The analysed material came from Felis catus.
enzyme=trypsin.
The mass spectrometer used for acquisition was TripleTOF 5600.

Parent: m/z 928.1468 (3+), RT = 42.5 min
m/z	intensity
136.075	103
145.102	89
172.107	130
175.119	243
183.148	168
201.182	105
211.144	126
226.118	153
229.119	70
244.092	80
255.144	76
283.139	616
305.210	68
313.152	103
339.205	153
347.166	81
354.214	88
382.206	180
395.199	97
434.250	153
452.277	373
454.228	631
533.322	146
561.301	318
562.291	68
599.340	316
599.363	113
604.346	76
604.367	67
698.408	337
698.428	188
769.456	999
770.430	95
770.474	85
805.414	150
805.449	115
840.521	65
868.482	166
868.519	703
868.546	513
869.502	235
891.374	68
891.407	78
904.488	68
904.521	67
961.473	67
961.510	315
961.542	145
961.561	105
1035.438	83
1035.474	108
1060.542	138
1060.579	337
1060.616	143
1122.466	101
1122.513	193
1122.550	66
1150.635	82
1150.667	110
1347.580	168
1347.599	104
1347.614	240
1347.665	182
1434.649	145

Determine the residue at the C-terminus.
R, that is, arginine.

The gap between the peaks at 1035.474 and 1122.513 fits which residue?
Gap: 87.039 | Match: serine (S) | Residue mass: 87.032

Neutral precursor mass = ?
2781.419 Da, found by subtracting 1.00728 from the m/z and multiplying the difference by 3.

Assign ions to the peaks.
mz,ion
769.456,b4
868.519,b5
283.139,PGQ internal
452.277,b1
698.408,b3
561.301,y5
599.340,b2
175.119,y1
1347.614,y14
1122.513,y12
382.206,VPGQ internal
1434.649,y15
1150.667,b8
1035.474,y11
313.152,SPQ internal
347.166,y3
891.407,y9
305.210,whole tag

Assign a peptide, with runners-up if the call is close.
(+304.21)-FFVAVPGQVVSPQSGSGGTDLTGDR, 0.99

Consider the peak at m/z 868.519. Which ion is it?
You are looking at b5 at m/z 868.519, which corresponds to the first 5 residues (FFVAV), charge 1+.

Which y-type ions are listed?
y1, y3, y5, y9, y11, y12, y14 and y15.

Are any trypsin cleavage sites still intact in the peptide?
No.